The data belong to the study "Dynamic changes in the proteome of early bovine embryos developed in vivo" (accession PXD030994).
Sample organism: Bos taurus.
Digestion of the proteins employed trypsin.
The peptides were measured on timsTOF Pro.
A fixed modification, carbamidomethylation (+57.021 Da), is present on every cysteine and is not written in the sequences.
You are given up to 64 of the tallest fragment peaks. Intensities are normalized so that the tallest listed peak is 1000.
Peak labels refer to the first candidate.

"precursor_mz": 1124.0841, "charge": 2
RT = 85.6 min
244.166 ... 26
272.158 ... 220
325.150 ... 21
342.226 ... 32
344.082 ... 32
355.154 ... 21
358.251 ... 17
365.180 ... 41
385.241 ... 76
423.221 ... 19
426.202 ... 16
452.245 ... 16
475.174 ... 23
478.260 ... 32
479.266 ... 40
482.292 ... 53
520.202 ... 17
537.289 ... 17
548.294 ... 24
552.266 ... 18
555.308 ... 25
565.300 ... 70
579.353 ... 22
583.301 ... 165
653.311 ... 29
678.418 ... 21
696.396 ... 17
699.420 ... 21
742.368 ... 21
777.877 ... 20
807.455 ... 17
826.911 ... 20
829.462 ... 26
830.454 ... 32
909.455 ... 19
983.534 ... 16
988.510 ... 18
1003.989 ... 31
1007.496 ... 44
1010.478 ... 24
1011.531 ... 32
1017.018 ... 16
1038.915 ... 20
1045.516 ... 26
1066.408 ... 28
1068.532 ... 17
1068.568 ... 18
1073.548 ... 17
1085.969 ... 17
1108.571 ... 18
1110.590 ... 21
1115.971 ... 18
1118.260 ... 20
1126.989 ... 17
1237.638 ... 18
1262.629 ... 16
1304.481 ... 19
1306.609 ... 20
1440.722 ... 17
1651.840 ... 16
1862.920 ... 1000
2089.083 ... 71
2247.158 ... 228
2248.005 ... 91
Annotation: 829.462 y7, 1440.722 y12, 988.510 y17++, 2089.083 y18 +L, 272.158 b3 +SAL, 385.241 b4 +I, 482.292 b5 +P, 579.353 b6 +P, 678.418 b7 +V, 807.455 b8 +E, 1108.571 b11 +ETA, 1862.920 b17, 1237.638 b12-H2O, 244.166 a3, 2247.158 precursor, 423.221 internal PPVE, 552.266 internal PPVEE, 653.311 internal PPVEET
Candidates:
- SALIPPVEETAFYPSPYPIR (high, 99%)
Calculated monoisotopic mass: 2246.1623 Da
Explained intensity: 59%
Backbone bonds with an ion: 10 of 19
Order taken from the database: S1-A2, E9-A11, F12-Y13, P14-Y17, P18-R20